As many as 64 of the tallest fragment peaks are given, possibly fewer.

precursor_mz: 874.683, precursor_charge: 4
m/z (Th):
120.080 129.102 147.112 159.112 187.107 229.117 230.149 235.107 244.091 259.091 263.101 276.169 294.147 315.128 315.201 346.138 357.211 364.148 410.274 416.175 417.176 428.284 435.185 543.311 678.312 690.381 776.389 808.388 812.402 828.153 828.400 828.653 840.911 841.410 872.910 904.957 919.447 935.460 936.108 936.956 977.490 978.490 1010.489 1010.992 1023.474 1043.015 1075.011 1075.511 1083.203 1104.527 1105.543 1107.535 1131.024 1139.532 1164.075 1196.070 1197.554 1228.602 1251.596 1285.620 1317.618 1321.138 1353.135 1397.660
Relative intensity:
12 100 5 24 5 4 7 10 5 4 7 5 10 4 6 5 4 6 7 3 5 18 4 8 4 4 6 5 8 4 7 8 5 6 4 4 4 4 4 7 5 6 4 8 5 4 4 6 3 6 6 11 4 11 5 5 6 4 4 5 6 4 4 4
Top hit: SVKIDFTADQIEEFKEAFSLFDRTPTGEM(+15.99)K
Match probability: 99%
Chemical formula: C156H239N37O52S; Calculated monoisotopic mass: 3494.6916 Da; Explained intensity: 96%; Cleavages seen: 21 of 29; From protein: Myosin light chain 4 (MYL4, P12829); Residues: 43-72; Organism: Homo sapiens; Measured neutral mass: 3494.703 Da
Peak labels: 120.08 imm(F) | 129.10 y1-H2O | 147.11 y1 | 159.11 a2 | 187.11 b2 | 229.12 int(ID) | 230.15 y2-CH4SO | 235.11 int(FS) | 244.09 int(DQ) | 259.09 int(EE) | 263.10 int(DF) | 276.17 int(FK) | 294.15 y2 | 315.13 int(ADQ) | 315.20 b3 | 346.14 int(DFT-H2O) | 357.21 int(KID) | 364.15 int(DFT) | 410.27 b4-H2O | 416.18 int(TADQ) | 428.28 b4 | 435.19 int(DFTA) | 543.31 b5 | 678.31 y6 | 690.38 b6 | 776.39 y14-CH4SO^2 | 808.39 y14^2 | 812.40 b14^2 | 828.15 y28^4 | 828.40 y28^4 13C | 828.65 y28^4 13C2 | 840.91 y15-CH4SO^2 | 841.41 y15-CH4SO^2 13C | 872.91 y15^2 | 904.96 y16-CH4SO^2 | 935.46 y8 | 936.11 y24^3 | 936.96 y16^2 | 977.49 b9 | 978.49 y17-CH4SO^2 | 1010.49 y17^2 | 1010.99 y17^2 13C | 1023.47 y26^3 | 1043.02 y18-CH4SO^2 | 1075.01 y18^2 | 1075.51 y18^2 13C | 1105.54 b10 | 1107.54 y19-CH4SO^2 | 1131.02 y19-NH3^2 | 1139.53 y19^2 | 1164.08 y20-CH4SO^2 | 1196.07 y20^2 | 1197.55 y10 | 1251.60 y21-NH3^2 | 1285.62 y22-CH4SO^2 | 1317.62 y22^2 | 1321.14 y23-CH4SO^2 | 1353.14 y23^2 | 1397.66 y12

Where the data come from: This one is from Homo sapiens. Conditions of this sample: clinical group: histologically normal; time: fetal; material: heart; extract: basic reversed-phase peptide fractionation; method: basic reversed-phase fractionation, LTQ Orbitrap Elite; fraction: 19. Digestion: trypsin. Fragmentation: HCD.